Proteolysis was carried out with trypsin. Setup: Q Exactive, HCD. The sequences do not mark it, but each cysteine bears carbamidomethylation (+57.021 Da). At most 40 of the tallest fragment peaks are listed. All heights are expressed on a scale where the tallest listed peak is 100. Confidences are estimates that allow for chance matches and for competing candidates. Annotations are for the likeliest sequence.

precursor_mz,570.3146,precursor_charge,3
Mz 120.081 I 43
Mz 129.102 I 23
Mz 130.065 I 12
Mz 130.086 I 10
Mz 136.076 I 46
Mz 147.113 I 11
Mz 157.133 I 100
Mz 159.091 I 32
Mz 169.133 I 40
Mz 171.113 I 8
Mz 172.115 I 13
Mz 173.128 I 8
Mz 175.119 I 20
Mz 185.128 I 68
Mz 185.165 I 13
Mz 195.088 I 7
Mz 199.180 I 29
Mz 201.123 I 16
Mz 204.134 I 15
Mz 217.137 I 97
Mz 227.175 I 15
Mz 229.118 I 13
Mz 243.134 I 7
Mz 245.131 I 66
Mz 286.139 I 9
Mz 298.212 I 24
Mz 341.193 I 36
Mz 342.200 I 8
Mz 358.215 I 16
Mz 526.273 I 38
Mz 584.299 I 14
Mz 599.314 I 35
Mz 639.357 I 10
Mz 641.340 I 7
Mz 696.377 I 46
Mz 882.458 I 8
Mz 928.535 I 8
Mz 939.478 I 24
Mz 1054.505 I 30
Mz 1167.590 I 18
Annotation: {"a2": 157.133, "int(LM-CO)": 217.137, "b2": 185.128, "int(LM)": 245.131, "y7": 696.377, "y5": 526.273, "y3": 341.193, "W immonium": 159.091, "y10": 1054.505, "int(LL-CO)": 199.180, "y9": 939.478, "b3": 298.212, "y1-H2O": 129.102, "y11": 1167.590, "int(LD-CO)": 201.123, "int(LLM)": 358.215, "y2": 204.134, "int(LL)": 227.175, "y11^2": 584.299, "int(LD)": 229.118, "y1": 147.113, "y6": 639.357, "y1-NH3": 130.086, "int(LDG)": 286.139, "int(GI)": 171.113, "int(ILD)": 342.200, "y8": 882.458, "int(HG)": 195.088}
Ranked matches:
#1 ALLMILDGWGIGQHGK - almost certain, 99%
Mods: none; Theoretical neutral mass: 1707.9130 Da; Intensity explained: 76%; Bond coverage: 12 of 15; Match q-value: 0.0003; Residues the ladder does not order: A1-L2, M4-I5, G12-Q13